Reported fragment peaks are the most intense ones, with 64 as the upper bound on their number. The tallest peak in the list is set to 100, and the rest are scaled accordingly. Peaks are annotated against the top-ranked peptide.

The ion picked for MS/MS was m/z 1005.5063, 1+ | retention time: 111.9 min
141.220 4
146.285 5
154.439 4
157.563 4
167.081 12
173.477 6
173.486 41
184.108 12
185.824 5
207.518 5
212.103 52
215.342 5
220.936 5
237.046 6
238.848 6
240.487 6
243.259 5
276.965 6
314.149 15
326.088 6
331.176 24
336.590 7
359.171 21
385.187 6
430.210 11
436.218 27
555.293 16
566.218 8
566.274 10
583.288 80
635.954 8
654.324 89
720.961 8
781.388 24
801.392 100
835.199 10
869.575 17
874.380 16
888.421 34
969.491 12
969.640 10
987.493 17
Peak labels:
y7+: 781.388
b4+: 436.218
b5+ +F: 583.288
b6+ +A: 654.324
b7+ +F: 801.392
b8+ +S: 888.421
a5+: 555.293
precursor-H2O+: 987.493
int. PN-CO: 184.108
int. PN: 212.103
int. PNF: 359.171
int. PNFA: 430.210
Peptide call: (pyro)-QLPNFAFSV
Estimated confidence: near certain
Close rivals: none
PTMs: cyclisation to pyroglutamate on the N-terminus
Theoretical neutral mass: 1004.4967 Da
Cleavages seen: 6 of 8
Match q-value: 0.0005
Protein match: Ribosome quality control complex subunit TCF25 (TCF25, Q9BQ70)
Position in protein: 414-422
Taxon: Homo sapiens
Observed mass: 1004.499 Da
Residues whose order the peaks leave open: Q1-L2, P3-N4

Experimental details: The sample is from Homo sapiens. Experimental condition: run type: fraction series; strain: SK-N-MC expressing HLA-A*02:01; material: cells; health: Ewing sarcoma; treatment: untreated; extract: HLA class I peptides (bb7.2 immunoprecipitation); fraction: 3. No digest: the peptides were measured without adding a protease. Measurements were performed with Orbitrap Fusion as the instrument.